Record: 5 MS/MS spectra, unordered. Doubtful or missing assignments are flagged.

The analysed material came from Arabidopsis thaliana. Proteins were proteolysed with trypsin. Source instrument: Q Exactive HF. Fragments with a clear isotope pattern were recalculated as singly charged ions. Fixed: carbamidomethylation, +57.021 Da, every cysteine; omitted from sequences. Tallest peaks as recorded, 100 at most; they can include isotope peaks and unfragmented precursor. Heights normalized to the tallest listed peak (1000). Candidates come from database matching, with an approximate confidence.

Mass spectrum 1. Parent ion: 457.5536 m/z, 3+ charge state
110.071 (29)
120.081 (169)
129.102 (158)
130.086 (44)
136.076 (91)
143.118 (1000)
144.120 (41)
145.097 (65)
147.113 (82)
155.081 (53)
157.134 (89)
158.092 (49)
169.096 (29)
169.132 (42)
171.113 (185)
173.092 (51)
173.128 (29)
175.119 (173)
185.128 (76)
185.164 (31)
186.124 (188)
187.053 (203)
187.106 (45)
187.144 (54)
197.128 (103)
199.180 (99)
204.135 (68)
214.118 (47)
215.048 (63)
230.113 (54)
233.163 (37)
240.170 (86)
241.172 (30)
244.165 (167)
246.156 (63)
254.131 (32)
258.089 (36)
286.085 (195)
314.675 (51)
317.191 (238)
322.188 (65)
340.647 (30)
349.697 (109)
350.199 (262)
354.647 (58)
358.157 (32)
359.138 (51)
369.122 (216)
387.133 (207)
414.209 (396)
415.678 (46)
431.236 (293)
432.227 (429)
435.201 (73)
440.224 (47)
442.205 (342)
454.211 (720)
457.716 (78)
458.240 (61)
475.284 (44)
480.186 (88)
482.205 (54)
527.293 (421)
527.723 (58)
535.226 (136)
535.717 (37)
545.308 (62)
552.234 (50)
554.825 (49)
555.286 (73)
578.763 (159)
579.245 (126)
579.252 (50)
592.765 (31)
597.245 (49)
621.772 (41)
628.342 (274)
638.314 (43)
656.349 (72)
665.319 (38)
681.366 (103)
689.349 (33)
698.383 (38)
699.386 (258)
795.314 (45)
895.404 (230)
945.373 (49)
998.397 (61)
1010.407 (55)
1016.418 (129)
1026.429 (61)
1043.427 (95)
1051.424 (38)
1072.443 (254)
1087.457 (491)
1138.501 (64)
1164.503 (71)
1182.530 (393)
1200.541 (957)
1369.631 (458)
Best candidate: GILAADESTGTIGK, carrying a calcium ion in place of two protons (+37.947 Da) at an undetermined site
Confidence: fairly high
Could also be: none in contention
Peak annotations: 129.10 y1-H2O, 130.09 y1-NH3, 143.12 a2, 144.12 a2 iso1, 147.11 y1, 171.11 b2, 186.12 y2-H2O, 187.11 y2-NH3, 204.14 y2, 415.68 y8++, 475.28 y5, 535.23 y11-H2O++, 535.72 y11-NH3++, 795.31 b8, 945.37 y9, 998.40 y10-H2O, 1016.42 y10, 1087.46 y11, 1182.53 y12-H2O, 1200.54 y12

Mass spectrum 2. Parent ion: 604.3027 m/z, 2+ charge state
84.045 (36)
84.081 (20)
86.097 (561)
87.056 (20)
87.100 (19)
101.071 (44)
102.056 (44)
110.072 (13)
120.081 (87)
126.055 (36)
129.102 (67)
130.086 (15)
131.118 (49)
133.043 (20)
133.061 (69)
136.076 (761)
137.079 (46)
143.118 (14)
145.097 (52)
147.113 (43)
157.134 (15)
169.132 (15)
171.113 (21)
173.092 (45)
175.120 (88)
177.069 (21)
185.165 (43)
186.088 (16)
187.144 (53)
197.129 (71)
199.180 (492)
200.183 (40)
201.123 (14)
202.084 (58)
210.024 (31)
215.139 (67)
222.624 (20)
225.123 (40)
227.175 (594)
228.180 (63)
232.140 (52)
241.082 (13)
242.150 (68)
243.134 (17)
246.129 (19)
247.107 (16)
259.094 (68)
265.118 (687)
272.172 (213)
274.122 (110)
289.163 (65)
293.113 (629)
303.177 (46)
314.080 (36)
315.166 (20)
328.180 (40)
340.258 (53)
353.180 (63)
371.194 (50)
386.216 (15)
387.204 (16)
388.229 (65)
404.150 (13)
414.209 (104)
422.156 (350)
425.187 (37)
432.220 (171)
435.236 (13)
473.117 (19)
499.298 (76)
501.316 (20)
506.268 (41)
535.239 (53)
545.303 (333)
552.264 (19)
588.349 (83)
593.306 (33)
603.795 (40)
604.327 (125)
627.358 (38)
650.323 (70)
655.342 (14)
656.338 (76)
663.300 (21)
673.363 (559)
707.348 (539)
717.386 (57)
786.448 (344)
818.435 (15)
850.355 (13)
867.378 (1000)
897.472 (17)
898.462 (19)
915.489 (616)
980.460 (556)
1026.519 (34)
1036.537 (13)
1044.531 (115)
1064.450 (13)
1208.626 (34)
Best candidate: YEELQIT(fo)AGR
Confidence: fairly high
Could also be: none in contention
PTMs: formylation on T7 | Theoretical neutral mass: 1206.5881 Da
Peak annotations: 84.05 imm E-H2O, 86.10 imm L/I, 87.10 imm L/I iso1, 101.07 imm Q, 102.06 imm E, 136.08 imm Y, 137.08 imm Y iso1, 175.12 y1, 215.14 int(EL-CO), 225.12 int(EL-H2O), 232.14 y2, 241.08 int(EE-H2O), 242.15 int(LQ), 243.13 int(EL), 259.09 int(EE), 265.12 a2, 293.11 b2, 303.18 y3, 328.18 y6-H2O++, 353.18 int(ELQ-H2O), 371.19 int(ELQ), 404.15 b3-H2O, 414.21 y4-H2O, 422.16 b3, 432.22 y4, 535.24 b4, 545.30 y5, 656.34 y6-NH3, 663.30 b5, 673.36 y6, 786.45 y7, 897.47 y8-H2O, 898.46 y8-NH3, 915.49 y8, 1026.52 y9-H2O, 1044.53 y9

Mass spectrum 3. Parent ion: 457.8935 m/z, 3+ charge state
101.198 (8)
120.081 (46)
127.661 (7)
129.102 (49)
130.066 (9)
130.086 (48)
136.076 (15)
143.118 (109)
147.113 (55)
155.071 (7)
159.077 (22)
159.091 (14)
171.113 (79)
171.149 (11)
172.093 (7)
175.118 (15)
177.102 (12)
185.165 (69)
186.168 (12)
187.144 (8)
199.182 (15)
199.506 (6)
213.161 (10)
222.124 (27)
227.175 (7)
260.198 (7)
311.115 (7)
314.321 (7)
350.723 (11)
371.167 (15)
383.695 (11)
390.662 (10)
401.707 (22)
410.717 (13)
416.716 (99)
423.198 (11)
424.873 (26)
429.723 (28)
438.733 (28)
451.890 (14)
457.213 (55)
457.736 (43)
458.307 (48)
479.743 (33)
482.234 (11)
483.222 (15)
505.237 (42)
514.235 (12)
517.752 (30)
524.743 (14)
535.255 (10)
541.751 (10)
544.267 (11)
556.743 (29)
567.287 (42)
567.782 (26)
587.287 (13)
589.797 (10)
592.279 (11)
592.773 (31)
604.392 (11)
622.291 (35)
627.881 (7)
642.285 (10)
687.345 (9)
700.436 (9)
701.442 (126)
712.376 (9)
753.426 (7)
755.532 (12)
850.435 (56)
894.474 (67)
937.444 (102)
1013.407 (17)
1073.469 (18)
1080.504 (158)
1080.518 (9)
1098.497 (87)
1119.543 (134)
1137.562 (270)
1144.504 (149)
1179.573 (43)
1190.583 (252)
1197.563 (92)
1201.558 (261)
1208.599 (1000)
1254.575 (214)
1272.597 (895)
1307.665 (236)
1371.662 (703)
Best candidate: unknown

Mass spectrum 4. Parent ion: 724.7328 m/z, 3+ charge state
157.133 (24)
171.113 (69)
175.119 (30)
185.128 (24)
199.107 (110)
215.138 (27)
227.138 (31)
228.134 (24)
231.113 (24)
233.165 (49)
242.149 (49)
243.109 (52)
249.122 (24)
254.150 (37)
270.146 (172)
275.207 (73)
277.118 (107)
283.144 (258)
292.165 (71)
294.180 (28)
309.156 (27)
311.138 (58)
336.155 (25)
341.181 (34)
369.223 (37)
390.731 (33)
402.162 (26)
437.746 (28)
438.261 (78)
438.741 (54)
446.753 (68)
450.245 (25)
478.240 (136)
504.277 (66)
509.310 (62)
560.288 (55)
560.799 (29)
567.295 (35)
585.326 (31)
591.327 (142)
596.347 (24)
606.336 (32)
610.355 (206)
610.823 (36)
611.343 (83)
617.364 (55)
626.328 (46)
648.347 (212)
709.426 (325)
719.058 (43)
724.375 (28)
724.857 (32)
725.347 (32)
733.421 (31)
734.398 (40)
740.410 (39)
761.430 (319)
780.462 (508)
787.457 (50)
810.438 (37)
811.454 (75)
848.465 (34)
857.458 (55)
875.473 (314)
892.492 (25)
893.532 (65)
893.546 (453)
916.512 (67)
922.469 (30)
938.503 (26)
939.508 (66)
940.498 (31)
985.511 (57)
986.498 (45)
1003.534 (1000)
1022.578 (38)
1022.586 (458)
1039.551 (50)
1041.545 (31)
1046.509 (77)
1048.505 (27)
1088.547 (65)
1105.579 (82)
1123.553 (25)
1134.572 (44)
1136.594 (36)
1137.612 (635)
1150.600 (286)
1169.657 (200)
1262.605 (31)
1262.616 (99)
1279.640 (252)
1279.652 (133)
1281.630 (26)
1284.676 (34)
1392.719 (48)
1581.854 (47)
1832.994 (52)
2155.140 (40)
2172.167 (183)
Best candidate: (fo)-LGAAHLGLNQFELAVTAYKK
Confidence: fairly high
Could also be: none in contention
PTMs: formylation on the N-terminus | Theoretical neutral mass: 2171.1739 Da
Peak annotations: 157.13 int(LA-CO), 171.11 a2, 185.13 int(LA), 199.11 b2, 228.13 int(LN), 242.15 a3, 243.11 int(NQ), 249.12 int(FE-CO), 270.15 b3, 275.21 y2, 277.12 int(FE), 292.17 int(YK), 336.16 int(TAY), 341.18 b4, 390.73 y7++, 450.25 a5, 478.24 b5, 509.31 y4, 567.30 b11-NH3++, 585.33 y10++, 591.33 b6, 610.36 y5, 648.35 b7, 709.43 y6, 719.06 p-NH3+++, 761.43 b8, 780.46 y7, 857.46 b9-H2O, 875.47 b9, 893.55 y8, 916.51 y16++, 940.50 b18-H2O++, 985.51 b10-H2O, 986.50 b10-NH3, 1003.53 b10, 1022.59 y9, 1150.60 b11, 1169.66 y10, 1262.62 b12-NH3, 1279.64 b12, 1392.72 b13, 1581.85 y14, 2172.17 p

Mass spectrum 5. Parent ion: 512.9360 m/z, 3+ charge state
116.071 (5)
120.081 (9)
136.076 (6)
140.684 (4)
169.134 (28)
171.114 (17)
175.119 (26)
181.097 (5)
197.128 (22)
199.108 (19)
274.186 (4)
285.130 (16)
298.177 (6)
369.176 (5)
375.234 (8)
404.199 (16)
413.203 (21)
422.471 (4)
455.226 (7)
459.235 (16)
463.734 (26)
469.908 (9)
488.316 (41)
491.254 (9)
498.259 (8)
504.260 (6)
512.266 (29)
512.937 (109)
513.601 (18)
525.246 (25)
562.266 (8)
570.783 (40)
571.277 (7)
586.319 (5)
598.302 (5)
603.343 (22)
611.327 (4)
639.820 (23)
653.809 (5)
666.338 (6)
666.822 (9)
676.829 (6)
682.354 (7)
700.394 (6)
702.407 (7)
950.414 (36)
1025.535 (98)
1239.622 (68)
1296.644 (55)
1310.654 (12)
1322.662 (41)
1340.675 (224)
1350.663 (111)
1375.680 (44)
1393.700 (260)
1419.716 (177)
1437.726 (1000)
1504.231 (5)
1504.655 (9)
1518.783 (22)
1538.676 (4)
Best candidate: VPTVDVSVVDLTVR, carrying a calcium ion in place of two protons (+37.947 Da) at an undetermined site
Confidence: fairly high
Could also be: none in contention
Peak annotations: 169.13 a2, 171.11 int(PT-CO), 175.12 y1, 181.10 int(PT-H2O), 197.13 b2, 199.11 int(PT), 274.19 y2, 298.18 b3, 375.23 y3, 413.20 int(PTVD), 455.23 y8-NH3++, 463.73 y8++, 488.32 y4, 504.26 y9-H2O++, 512.94 p+++, 562.27 y10-NH3++, 570.78 y10++, 1025.54 y9, 1239.62 y11, 1322.66 y12-H2O, 1340.68 y12, 1419.72 y13-H2O, 1437.73 y13